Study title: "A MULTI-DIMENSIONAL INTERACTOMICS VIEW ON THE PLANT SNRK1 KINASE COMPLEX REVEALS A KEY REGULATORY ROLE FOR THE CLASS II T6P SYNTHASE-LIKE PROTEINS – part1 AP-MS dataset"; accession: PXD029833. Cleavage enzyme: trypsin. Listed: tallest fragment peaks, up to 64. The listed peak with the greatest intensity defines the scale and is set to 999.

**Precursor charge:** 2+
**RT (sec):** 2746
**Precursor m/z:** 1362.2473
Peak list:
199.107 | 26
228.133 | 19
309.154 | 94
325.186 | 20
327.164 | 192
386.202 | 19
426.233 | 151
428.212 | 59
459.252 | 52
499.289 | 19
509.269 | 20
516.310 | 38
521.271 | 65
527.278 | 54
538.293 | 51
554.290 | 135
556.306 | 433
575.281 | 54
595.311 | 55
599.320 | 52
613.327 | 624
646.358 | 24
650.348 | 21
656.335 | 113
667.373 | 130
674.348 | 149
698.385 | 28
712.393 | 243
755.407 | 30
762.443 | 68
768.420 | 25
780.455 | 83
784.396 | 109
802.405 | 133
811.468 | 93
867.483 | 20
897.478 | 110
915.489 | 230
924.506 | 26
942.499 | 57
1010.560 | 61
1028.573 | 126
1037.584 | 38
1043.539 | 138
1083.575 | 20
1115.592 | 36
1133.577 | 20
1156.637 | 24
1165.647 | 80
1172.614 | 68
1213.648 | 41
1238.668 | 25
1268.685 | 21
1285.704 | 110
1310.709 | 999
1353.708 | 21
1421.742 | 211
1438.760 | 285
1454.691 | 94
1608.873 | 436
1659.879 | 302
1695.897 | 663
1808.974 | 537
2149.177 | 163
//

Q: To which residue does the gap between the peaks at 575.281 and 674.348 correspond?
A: The residue matching the gap of 99.067 is valine (V), residue mass 99.068.

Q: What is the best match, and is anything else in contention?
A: FTPTQVGAIISGIQPGLTMVVGPPGTGK (high, 99%)

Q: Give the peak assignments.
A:
- 1310.709: y14
- 1695.897: y18
- 613.327: y7
- 1808.974: y19
- 1608.873: y17
- 556.306: y6
- 1438.760: y15
- 712.393: y8
- 915.489: b9
- 1421.742: y15-17
- 327.164: int(PTQ)
- 2149.177: y23
- 426.233: int(PTQV)
- 674.348: b6
- 1043.539: y11
- 554.290: int(PTQVGA)
- 802.405: b8
- 1028.573: b10
- 656.335: b6-18
- 1285.704: b13
- 897.478: b9-18
- 784.396: b8-18
- 309.154: int(GPPG)
- 811.468: y9
- 1172.614: b12
- 1010.560: b10-18
- 428.212: int(TPTQ)
- 942.499: y10
- 595.311: y7-18
- 575.281: b5
- 599.320: int(PGLTMV)
- 459.252: y5
- 538.293: y6-18
- 1213.648: y13
- 1115.592: b11
- 924.506: y10-18
- 199.107: int(TP)
- 1156.637: y12
- 1353.708: prec-17^2
- 1268.685: b13-17
- 228.133: int(QV)
- 386.202: int(TQVG)

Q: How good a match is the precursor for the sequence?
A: The expected m/z is 1362.2437, making the error +2.7 ppm.

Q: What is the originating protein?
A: EMB2765 (AXX17_At2g35650, A0A178VV92), residues 866 to 893 (not unique: other genes encoding it, 4).